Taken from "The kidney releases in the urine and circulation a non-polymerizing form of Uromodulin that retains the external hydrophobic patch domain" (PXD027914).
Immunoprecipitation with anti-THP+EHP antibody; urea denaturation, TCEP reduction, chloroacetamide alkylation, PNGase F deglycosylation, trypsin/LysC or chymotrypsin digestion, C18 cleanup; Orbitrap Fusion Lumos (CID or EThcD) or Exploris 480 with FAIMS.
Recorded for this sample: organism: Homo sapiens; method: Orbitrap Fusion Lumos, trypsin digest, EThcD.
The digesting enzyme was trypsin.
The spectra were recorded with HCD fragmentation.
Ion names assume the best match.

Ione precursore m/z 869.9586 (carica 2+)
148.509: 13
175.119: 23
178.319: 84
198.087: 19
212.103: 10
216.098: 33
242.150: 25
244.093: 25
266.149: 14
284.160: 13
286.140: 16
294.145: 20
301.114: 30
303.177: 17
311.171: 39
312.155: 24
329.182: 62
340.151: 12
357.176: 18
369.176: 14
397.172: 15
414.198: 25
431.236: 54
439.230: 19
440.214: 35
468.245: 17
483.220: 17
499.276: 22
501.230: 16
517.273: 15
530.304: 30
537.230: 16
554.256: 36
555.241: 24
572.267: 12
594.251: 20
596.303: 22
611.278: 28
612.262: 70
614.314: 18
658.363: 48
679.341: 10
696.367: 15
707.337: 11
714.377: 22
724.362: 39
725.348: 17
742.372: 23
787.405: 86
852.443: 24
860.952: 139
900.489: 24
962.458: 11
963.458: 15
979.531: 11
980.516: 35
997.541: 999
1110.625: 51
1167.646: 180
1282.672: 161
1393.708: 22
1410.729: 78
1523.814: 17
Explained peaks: {"y1": 175.12, "y2": 303.18, "y3": 431.24, "y4": 530.30, "y5": 658.36, "y6": 787.41, "y7": 900.49, "y8": 997.54, "y8^2+": 499.28, "y9": 1110.63, "y10": 1167.65, "y11": 1282.67, "y12": 1410.73, "y13": 1523.81, "b2": 216.10, "b3": 329.18, "b5": 572.27, "b7": 742.37, "y8-H2O": 979.53, "y8-NH3": 980.52, "y12-NH3": 1393.71, "b2-H2O": 198.09, "b3-H2O": 311.17, "b3-NH3": 312.16, "b4-H2O": 439.23, "b4-NH3": 440.21, "b5-H2O": 554.26, "b5-NH3": 555.24, "b6-H2O": 611.28, "b6-NH3": 612.26, "b7-H2O": 724.36, "b7-NH3": 725.35, "a7": 714.38, "precursor-H2O^2+": 860.95, "internal-LQ": 242.15, "internal-QD": 244.09, "internal-DGL": 286.14, "internal-QDG": 301.11, "internal-LQD": 357.18, "internal-LQDG": 414.20, "internal-PIEQ": 468.25}
Candidates, best first: {"QSLQDGLPIEQVQQR": "fair, 70%", "QSLQDGLPLEQVQQR": "speculative, 30%"}
Measured neutral mass: 1737.903 Da